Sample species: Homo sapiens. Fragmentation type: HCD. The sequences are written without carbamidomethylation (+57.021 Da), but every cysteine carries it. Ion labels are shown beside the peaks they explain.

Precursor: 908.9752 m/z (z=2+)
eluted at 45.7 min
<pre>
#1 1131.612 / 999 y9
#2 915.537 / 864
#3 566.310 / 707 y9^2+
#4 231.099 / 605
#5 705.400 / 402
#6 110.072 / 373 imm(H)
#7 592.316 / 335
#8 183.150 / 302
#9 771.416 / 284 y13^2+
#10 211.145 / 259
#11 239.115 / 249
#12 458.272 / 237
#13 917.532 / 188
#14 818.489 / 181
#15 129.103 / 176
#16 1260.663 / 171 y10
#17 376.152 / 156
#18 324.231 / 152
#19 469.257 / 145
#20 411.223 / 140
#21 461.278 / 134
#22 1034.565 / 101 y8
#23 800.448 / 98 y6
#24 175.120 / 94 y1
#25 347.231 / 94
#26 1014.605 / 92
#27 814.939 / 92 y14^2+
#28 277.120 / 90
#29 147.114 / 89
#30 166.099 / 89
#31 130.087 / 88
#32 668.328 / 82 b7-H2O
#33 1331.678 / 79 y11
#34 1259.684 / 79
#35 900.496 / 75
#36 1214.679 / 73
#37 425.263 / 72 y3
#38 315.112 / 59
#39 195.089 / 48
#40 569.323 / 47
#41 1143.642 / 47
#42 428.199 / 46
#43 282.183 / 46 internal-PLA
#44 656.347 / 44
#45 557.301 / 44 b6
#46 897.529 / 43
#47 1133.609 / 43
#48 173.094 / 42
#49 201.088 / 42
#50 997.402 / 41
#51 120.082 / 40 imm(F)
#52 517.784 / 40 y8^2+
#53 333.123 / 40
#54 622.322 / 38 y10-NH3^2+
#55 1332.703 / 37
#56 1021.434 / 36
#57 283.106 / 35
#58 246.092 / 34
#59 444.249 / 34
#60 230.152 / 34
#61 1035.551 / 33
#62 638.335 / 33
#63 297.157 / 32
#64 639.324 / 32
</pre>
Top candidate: STSPLAEPPHFVEHIR
Match confidence: very high, 99%
PTMs: none
Formula: C82H125N23O24
Monoisotopic mass: 1815.9268 Da
Share of listed intensity explained: 35%
Backbone bonds with an ion: 9 of 15
Observed mass: 1815.936 Da
Order not fixed by the main ion series: S1-T2, P4-L5, P9-H10, F11-E13, H14-I15